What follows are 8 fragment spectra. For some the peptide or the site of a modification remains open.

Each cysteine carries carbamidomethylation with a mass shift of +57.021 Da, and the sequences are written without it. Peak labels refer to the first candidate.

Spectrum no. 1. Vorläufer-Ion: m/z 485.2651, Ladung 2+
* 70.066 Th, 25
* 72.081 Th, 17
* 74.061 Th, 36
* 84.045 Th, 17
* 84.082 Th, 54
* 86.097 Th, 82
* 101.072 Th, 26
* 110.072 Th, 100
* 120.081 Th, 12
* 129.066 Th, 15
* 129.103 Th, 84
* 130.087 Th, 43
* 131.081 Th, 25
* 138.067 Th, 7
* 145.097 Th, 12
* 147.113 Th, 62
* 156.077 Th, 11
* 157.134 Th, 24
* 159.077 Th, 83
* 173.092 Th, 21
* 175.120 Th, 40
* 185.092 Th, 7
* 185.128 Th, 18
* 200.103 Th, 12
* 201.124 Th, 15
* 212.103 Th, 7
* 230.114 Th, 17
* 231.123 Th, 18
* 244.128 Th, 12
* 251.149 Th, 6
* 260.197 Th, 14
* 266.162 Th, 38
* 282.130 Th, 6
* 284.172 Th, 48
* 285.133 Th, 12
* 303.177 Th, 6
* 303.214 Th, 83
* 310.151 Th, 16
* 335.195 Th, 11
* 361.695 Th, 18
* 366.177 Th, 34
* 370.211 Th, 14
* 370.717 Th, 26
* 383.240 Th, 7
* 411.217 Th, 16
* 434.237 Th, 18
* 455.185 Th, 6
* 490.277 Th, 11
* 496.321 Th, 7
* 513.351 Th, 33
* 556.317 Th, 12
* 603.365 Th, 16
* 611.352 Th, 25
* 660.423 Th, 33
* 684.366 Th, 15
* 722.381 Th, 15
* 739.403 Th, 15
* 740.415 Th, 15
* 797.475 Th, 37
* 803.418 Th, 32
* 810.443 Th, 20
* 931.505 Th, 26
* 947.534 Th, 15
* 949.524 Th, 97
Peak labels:
147.113,y1
284.172,y2
383.240,y3
496.321,y4
611.352,y5
739.403,y6
370.211,y6++
810.443,y7
434.237,y8++
159.077,b2
230.114,b3
129.103,y1-H2O
130.087,y1-NH3
266.162,y2-H2O
722.381,y6-NH3
361.695,y6-NH3++
212.103,b3-H2O
455.185,b5-H2O
74.061,a1
131.081,a2
72.081,immonium V
84.045,immonium Q-NH3
84.082,immonium K-NH3
86.097,immonium L/I
101.072,immonium Q
110.072,immonium H
370.717,y6++ isotope
Best candidate: TGAQDLVHK picked at isotope +1 (confident, 99%)
Chemical formula: C41H69N13O14
Source protein: Uncharacterized protein (SMACR_01839, A0A8S9A0M4)
Protein positions: 230-238
Precursor neutral mass: 968.516 Da (M+1 peak)

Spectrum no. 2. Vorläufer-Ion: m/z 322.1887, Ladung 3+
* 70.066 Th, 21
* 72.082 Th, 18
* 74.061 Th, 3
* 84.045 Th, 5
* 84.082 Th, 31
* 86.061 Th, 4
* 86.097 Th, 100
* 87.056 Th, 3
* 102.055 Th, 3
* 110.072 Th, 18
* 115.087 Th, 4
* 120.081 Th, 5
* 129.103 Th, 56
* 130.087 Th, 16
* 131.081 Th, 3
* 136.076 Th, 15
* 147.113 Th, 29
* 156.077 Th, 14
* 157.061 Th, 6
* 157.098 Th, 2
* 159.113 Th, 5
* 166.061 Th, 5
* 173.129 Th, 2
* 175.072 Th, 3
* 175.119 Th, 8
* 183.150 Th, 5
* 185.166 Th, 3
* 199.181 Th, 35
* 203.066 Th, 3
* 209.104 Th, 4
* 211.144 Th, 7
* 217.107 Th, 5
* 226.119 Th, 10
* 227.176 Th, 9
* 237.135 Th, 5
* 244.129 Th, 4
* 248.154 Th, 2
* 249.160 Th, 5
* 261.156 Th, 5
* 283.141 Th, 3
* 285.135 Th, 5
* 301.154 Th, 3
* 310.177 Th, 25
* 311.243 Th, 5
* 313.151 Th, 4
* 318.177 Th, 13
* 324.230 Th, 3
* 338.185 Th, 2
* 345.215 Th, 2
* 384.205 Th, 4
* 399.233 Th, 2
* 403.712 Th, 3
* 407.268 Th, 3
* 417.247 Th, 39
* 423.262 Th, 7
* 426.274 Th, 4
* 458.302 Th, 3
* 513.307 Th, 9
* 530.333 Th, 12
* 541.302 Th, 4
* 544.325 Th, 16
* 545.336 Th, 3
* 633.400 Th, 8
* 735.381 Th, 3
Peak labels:
147.113,y1
74.061,y1++
310.177,y2
423.262,y3
633.400,y5
203.066,b2
541.302,b5
129.103,y1-H2O
130.087,y1-NH3
313.151,b3-H2O
175.072,a2
513.307,a5
324.230,internal PLI
70.066,immonium P
84.082,immonium K-NH3
86.097,immonium L/I
136.076,immonium Y
Best candidate: SDKPLIYK picked at isotope +1 (confident, 98%)
Chemical formula: C45H74N10O13
Source protein: Isoleucine--tRNA ligase, cytoplasmic (SMACR_07812, A0A8S8ZH26)
Protein positions: 399-406
Precursor neutral mass: 963.544 Da (M+1 peak)

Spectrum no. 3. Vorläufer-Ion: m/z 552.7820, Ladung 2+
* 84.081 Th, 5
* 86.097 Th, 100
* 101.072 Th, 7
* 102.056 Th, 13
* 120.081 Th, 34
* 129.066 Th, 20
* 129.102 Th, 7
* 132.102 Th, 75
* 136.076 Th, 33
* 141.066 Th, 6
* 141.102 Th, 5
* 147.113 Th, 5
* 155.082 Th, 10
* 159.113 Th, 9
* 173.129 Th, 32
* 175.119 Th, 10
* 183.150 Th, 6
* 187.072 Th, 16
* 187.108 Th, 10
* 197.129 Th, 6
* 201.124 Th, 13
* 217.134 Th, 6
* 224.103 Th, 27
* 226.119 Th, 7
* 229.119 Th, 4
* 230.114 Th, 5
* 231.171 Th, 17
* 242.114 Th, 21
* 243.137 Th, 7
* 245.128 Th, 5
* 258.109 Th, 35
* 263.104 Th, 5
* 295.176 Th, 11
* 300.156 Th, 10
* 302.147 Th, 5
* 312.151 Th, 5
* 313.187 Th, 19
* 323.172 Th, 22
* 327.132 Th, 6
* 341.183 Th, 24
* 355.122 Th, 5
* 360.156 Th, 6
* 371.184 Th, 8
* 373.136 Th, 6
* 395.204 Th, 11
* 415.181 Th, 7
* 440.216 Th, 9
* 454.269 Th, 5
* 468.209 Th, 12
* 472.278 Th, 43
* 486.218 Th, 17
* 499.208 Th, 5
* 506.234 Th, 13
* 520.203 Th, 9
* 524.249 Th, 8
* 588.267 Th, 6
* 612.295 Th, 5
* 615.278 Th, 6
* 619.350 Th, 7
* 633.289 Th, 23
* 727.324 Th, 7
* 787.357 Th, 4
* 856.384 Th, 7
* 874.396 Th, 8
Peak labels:
132.102,y1
231.171,y2
472.278,y5
619.350,y6
129.066,b2
258.109,b3
486.218,b5
633.289,b6
787.357,b8
874.396,b9
454.269,y5-H2O
468.209,b5-H2O
615.278,b6-H2O
856.384,b9-H2O
101.072,a2
230.114,a3
155.082,internal PG
159.113,internal SV-CO
187.072,internal GE
187.108,internal SV
201.124,internal LD-CO
217.134,internal FP-CO
224.103,internal PGS-H2O
229.119,internal LD
242.114,internal PGS
243.137,internal EL
245.128,internal FP
263.104,internal DF
300.156,internal GEL
341.183,internal PGSV
360.156,internal DFP
415.181,internal GELD
86.097,immonium L/I
102.056,immonium E
120.081,immonium F
Best candidate: AGELDFPGSVL (confident, 99%)
Chemical formula: C50H77N11O17
Mass error: -0.4 ppm
Source protein: Pyruvate carboxylase (SMACR_05967, A0A8S8ZUM7)
Protein positions: 905-915
Precursor neutral mass: 1103.549 Da
Peptide ends: one end was not made by the enzyme

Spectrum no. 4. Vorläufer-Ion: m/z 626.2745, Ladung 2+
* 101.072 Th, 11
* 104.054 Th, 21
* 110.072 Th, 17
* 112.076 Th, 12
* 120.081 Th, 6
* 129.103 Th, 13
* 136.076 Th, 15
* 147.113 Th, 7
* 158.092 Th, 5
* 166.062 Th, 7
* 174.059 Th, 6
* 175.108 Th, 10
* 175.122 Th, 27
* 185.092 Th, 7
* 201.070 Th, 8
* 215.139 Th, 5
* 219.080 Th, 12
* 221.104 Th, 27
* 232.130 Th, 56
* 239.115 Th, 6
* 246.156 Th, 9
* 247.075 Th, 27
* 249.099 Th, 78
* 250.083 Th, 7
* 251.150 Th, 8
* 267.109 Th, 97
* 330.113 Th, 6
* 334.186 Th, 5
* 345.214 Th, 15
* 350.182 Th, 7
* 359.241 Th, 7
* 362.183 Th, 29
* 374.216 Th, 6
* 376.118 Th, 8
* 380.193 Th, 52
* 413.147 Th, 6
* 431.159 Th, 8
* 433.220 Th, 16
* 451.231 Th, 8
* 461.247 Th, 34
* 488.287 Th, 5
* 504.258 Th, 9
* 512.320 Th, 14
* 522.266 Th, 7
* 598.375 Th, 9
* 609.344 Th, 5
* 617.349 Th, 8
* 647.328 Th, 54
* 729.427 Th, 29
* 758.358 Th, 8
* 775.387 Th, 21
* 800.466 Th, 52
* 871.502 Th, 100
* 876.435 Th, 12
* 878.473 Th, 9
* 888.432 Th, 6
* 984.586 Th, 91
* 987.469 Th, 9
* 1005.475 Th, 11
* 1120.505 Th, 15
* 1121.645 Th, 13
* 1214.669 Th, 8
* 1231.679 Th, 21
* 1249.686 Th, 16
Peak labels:
175.122,y1
246.156,y2
374.216,y3
461.247,y4
647.328,y5
775.387,y6
876.435,y7
1005.475,y8
1120.505,y9
247.075,b2
376.118,b3
158.092,y1-NH3
758.358,y6-NH3
987.469,y8-H2O
219.080,a2
101.072,immonium Q
104.054,immonium M
Best candidate: MDT(+27.99)TQWSQAR (probable, 90%)
Chemical formula: C51H78N16O19S
Mass error: -0.4 ppm
Source protein: Elongation factor 1-alpha (TEF, Q09069)
Protein positions: 156-165
Precursor neutral mass: 1250.534 Da

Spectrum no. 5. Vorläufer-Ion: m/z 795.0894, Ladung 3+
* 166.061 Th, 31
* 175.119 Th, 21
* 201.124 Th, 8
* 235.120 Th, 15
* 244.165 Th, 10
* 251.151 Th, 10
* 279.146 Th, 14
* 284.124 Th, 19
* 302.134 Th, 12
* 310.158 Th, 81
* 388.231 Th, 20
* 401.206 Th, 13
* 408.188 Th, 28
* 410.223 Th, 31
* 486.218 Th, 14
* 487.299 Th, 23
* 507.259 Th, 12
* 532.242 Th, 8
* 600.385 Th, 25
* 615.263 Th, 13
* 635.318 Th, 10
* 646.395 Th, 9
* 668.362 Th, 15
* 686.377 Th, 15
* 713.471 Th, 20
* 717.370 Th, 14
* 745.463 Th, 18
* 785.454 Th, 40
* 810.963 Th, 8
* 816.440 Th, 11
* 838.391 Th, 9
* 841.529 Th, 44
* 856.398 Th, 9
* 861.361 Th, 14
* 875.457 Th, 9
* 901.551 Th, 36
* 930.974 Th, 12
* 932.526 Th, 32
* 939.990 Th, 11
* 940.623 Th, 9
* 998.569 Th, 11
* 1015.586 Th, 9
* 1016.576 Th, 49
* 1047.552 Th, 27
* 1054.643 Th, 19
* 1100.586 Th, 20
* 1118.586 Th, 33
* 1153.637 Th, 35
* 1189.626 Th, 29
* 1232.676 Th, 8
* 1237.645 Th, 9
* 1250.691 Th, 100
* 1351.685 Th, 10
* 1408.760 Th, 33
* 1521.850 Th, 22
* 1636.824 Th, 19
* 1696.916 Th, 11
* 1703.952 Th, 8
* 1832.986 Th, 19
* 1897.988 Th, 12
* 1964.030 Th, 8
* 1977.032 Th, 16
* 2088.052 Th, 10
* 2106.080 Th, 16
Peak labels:
175.119,y1
388.231,y3
487.299,y4
600.385,y5
713.471,y6
841.529,y7
1054.643,y9
1696.916,y16
686.377,b6
235.120,b4-NH3++
668.362,b6-H2O
939.990,b18-NH3++
1977.032,b19-H2O
Best candidate: ELKDTVPAGTGMQNVQLLVVNR picked at isotope +1 (possible, 50%); else ELKDTVPAGTGMQ(+0.98)NVQLLVVNR (unlikely, 35%); else other (unlikely, 15%)
The 1 Da shift has two readings: isotope or deamidation.
Precursor neutral mass: 2382.246 Da (M+1 peak)

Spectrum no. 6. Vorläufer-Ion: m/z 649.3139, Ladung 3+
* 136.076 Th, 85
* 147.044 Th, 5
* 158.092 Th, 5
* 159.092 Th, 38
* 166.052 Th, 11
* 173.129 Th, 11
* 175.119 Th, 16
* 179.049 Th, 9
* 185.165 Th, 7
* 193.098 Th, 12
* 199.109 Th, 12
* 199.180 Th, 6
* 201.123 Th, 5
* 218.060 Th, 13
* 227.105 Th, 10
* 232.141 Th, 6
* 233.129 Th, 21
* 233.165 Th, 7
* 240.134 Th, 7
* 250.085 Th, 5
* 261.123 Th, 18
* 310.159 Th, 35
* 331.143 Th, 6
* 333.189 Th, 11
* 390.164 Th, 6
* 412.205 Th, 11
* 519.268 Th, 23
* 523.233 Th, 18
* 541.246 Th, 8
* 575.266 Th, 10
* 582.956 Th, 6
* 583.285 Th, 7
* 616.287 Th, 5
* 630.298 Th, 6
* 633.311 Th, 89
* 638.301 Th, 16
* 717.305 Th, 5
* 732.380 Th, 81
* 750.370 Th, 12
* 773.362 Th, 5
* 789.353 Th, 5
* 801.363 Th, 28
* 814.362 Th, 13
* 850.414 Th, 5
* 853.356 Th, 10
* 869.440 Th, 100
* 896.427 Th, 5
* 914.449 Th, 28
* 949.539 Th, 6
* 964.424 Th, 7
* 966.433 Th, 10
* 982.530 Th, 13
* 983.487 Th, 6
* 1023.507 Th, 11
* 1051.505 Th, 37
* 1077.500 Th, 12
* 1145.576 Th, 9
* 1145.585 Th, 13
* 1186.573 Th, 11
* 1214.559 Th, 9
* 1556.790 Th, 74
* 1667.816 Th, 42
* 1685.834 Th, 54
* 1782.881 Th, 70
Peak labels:
175.119,y1
232.141,y2
333.189,y3
519.268,y4
633.311,y5
732.380,y6
869.440,y7
982.530,y8
1145.585,y9
1556.790,y11
1685.834,y12
1782.881,y13
261.123,b2
390.164,b3
801.363,b5
964.424,b6
1077.500,b7
1214.559,b8
158.092,y1-NH3
616.287,y5-NH3
1667.816,y12-H2O
233.129,a2
773.362,a5
1186.573,a8
199.109,internal PE-CO
227.105,internal PE
412.205,internal GK(+226.08)
523.233,internal EGK(+226.08)-H2O
541.246,internal EGK(+226.08)
575.266,internal GK(+226.08)Y
638.301,internal PEGK(+226.08)
914.449,internal PEGK(+226.08)YI
136.076,immonium Y
159.092,immonium W
Best candidate: YPEGK(+226.08)YIHVNWTGR (probable, 85%); else other (unlikely, 15%)
Chemical formula: C90H128N24O23S
Mass error: -5.4 ppm
Source protein: 6-phosphogluconate dehydrogenase, decarboxylating (SMACR_02832, A0A8S9A005)
Protein positions: 468-481
Precursor neutral mass: 1944.920 Da

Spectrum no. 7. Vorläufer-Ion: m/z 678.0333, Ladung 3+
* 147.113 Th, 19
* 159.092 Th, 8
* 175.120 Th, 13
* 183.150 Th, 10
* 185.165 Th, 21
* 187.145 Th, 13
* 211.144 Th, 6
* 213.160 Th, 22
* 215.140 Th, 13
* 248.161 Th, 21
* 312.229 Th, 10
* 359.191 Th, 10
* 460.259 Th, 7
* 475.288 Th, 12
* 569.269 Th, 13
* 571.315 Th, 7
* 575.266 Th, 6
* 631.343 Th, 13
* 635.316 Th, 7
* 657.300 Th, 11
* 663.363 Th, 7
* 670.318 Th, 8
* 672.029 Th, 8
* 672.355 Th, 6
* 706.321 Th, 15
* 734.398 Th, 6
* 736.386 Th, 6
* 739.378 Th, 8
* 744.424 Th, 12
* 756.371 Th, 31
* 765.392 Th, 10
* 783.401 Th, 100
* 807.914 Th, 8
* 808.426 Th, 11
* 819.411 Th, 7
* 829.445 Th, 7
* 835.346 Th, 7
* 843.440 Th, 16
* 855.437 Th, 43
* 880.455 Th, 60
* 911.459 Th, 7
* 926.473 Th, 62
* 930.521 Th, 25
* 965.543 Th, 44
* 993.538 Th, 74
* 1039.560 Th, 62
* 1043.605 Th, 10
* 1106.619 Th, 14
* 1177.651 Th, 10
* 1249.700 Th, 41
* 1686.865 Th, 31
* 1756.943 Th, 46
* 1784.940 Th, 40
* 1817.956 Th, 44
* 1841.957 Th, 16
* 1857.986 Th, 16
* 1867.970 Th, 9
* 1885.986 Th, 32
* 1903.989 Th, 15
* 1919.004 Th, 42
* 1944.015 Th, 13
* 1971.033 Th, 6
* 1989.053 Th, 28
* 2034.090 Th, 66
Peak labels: none made
Best candidate: no peptide assigned
Precursor neutral mass: 2031.078 Da

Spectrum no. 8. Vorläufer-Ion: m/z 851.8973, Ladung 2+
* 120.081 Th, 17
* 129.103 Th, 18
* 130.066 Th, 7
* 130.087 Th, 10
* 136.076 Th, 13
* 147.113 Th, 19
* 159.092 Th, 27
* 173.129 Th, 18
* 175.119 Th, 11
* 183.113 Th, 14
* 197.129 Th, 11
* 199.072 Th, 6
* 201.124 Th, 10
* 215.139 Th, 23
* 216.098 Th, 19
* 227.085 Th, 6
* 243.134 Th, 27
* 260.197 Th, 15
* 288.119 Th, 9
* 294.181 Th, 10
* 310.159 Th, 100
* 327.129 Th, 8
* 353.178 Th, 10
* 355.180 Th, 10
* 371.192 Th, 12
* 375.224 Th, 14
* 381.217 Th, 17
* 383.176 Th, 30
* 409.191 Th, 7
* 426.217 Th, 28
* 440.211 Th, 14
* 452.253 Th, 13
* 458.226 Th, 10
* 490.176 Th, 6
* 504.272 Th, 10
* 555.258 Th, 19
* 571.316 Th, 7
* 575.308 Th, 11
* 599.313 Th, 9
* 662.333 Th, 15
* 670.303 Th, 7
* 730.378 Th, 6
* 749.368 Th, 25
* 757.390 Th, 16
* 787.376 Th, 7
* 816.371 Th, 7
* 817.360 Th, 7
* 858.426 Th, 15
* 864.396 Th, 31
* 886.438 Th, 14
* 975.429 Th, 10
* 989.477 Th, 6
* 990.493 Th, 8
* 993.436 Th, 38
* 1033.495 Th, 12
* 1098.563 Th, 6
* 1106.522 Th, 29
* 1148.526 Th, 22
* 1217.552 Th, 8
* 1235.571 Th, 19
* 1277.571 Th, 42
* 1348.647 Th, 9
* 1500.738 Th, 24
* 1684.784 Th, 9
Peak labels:
147.113,y1
294.181,y2
381.217,y3
452.253,y4
599.313,y5
757.390,y7
886.438,y8
1033.495,y9
1148.526,y10
1277.571,y11
816.371,y12++
426.217,b2
555.258,b3
817.360,b5
129.103,y1-H2O
130.087,y1-NH3
409.191,b2-NH3
288.119,internal ESA
120.081,immonium F
Best candidate: AK(+226.08)EDFESAFASFK (probable, 90%)
Chemical formula: C78H111N17O24S
Mass error: +5.4 ppm
Source protein: EDE1 protein (SMACR_08160, A0A8S8ZCT8)
Protein positions: 920-932
Precursor neutral mass: 1701.780 Da

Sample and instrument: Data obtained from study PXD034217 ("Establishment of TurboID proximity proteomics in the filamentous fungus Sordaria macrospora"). The sample is from Sordaria macrospora. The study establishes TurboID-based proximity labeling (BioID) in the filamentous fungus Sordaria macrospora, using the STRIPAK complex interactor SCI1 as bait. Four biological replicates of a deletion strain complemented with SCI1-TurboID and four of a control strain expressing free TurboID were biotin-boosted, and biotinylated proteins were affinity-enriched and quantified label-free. Protease: trypsin. Analysis was carried out on Q Exactive HF. Fragments with a clear isotope pattern were recalculated as singly charged ions.